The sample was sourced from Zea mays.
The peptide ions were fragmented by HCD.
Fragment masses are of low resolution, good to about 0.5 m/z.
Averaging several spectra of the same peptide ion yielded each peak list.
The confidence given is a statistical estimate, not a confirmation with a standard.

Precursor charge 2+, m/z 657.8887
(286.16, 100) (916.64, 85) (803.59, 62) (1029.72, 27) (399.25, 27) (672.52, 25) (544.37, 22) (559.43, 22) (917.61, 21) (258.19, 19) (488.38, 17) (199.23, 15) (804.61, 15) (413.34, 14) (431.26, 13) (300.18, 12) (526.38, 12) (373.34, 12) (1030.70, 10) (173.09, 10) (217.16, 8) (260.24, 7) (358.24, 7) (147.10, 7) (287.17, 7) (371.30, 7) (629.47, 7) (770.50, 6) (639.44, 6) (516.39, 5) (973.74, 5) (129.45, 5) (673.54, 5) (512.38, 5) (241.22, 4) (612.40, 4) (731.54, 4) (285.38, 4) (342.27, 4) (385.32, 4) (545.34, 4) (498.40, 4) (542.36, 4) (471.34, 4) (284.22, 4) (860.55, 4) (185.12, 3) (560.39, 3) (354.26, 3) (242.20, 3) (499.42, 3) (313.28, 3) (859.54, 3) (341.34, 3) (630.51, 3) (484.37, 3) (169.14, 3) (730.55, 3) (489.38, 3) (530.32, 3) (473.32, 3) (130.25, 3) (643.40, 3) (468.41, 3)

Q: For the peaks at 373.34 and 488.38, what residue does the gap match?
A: For a gap of 115.04, the match is aspartate (D), with residue mass 115.03.

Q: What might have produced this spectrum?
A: DGLIIMIADLLK
Conf.: very high

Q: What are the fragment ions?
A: 147.10: y1, 260.24: y2, 373.34: y3, 488.38: y4, 559.43: y5, 672.52: y6, 803.59: y7, 916.64: y8, 1029.72: y9, 173.09: b2, 286.16: b3, 399.25: b4, 512.38: b5, 643.40: b6, 471.34: y4-NH3, 542.36: y5-NH3, 258.19: a3, 371.30: a4, 484.37: a5, 489.38: y4 isotope, 560.39: y5 isotope, 673.54: y6 isotope, 804.61: y7 isotope, 917.61: y8 isotope, 1030.70: y9 isotope

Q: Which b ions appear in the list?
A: b2, b3, b4, b5 and b6.